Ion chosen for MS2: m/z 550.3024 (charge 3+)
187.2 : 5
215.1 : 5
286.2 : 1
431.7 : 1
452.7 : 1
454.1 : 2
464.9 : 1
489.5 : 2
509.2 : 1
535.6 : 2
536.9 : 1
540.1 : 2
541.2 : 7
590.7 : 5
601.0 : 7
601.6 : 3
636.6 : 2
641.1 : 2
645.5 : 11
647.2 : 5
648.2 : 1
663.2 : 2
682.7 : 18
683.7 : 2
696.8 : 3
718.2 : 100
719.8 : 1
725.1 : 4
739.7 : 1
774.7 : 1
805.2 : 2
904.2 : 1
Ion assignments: a2 (187.2); b2 (215.1); y11(2+) (601.0); y12(2+) (682.7); y13(2+) (718.2)
Peptide: TLAYLEDVAIGEAKR
Probability correct: 90%
PTMs: none; Chemical formula: C73H121N19O24; Calculated mass: 1647.8832 Da; Matched intensity: 66%; Bond coverage: 3 of 14; Precursor neutral mass: 1647.885 Da

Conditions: Sample: Magallana gigas. Sample details: material: gill mitochondria. Peptides were generated by digestion with trypsin. For these spectra the fragmentation method was CID. Fragments were measured at unit resolution, so match them within 0.5 m/z.